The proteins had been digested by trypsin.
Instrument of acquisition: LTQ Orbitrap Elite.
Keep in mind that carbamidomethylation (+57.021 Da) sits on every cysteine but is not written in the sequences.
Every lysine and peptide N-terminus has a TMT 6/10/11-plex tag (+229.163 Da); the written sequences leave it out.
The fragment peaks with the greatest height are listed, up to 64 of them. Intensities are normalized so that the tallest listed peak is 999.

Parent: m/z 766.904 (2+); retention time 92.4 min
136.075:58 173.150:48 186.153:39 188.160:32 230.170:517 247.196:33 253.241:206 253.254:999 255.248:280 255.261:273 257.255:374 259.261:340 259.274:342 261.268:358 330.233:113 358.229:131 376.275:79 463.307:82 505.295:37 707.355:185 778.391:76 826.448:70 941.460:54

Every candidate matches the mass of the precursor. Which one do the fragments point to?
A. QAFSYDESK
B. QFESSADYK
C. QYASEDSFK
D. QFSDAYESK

D
Count of matched b and y ions: 4 for A, 3 for B, 3 for C and 8 for D.

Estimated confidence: high
Annotated peaks: y1 (376.275), y2 (463.307), y5 (826.448), b1 (358.229), b2 (505.295), b4 (707.355), b5 (778.391), b6 (941.460), a1 (330.233), immonium Y (136.075), whole tag (230.170)